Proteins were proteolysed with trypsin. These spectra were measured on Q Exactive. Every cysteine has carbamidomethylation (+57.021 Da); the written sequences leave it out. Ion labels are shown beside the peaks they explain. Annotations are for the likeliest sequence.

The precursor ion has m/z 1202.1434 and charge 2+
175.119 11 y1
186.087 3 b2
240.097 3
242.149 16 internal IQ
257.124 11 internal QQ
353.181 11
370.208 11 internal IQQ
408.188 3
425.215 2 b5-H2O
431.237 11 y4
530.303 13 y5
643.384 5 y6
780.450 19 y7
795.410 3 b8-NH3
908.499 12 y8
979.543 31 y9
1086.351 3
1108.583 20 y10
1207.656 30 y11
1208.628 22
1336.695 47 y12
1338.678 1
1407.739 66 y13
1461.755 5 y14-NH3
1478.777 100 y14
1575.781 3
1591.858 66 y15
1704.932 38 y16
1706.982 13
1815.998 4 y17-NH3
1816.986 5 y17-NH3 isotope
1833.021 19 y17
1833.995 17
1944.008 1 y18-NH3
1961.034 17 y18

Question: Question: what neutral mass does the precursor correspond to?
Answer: A neutral mass of 2402.272 Da follows from (m/z − 1.00728) × 2.

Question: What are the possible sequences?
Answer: GQGSIQQLLAAEVEAQHIVNAAR (99%)